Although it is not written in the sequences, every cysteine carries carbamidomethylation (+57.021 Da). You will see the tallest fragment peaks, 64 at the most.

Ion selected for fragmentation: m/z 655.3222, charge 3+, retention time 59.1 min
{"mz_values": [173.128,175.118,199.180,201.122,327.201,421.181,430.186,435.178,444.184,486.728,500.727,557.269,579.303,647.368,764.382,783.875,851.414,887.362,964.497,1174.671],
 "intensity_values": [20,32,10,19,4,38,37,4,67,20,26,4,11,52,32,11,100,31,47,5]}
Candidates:
1) EDSDRFHLLSGQWAFR: 0.90
Molecular formula: C88H126N26O26 | Precursor error: +5.7 ppm | Cleavages seen: 6 of 15 | Stretches of unproven order: E1-H7, G11-Q12, W13-F15
Annotated peaks: internal LS-CO (173.128), y(1) (175.118), internal LS (201.122), b(7)-H2O²⁺ (435.178), b(7)²⁺ (444.184), b(8)²⁺ (500.727), b(9)²⁺ (557.269), y(4) (579.303), y(6) (764.382), y(7) (851.414), b(7) (887.362), y(8) (964.497)

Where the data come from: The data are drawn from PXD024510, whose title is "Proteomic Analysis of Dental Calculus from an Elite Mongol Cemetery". Experimental condition: organism: Homo sapiens; material: dental calculus (archaeological); extract: SP3 protein extraction, trypsin digest. Peptides were produced with trypsin as the protease. Source instrument: Q Exactive.